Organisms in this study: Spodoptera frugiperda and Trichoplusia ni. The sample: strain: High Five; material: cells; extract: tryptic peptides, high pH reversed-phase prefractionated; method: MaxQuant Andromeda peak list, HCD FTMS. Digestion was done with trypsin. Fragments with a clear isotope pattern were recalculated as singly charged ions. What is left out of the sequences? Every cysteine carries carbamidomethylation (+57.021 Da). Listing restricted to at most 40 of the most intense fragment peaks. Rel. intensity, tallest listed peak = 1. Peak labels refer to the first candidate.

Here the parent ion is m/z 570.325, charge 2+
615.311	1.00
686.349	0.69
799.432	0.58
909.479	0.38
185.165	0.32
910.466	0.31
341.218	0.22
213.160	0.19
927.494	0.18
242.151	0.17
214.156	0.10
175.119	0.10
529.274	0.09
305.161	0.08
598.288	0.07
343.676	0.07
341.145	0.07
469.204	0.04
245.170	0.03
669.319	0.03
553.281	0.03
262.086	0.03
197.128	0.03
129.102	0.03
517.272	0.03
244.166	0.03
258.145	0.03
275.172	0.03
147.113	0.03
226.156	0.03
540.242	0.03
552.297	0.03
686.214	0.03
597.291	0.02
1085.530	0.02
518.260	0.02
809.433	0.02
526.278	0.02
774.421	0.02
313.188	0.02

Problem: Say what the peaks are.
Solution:
  147.113 y1 +K
  275.172 y2 +Q
  518.260 y4 +NE
  615.311 y5 +P
  686.349 y6 +A
  343.676 y6++
  799.432 y7 +I
  927.494 y8 +Q
  213.160 b2 +VL
  341.218 b3 +Q
  129.102 y1-H2O
  258.145 y2-NH3
  597.291 y5-H2O
  598.288 y5-NH3
  669.319 y6-NH3
  909.479 y8-H2O
  910.466 y8-NH3
  185.165 a2
  214.156 int LQ-CO
  242.151 int LQ
  313.188 int QIA
  341.145 int PNE
  469.204 int PNEQ

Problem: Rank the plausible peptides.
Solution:
1. VLQIAPNEQK 0.99

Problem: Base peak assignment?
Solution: Identity of m/z 615.311: y5 - the last 5 residues (PNEQK), charge 1+.

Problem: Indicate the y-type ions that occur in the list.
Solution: y1, y2, y4, y5, y6, y7 and y8.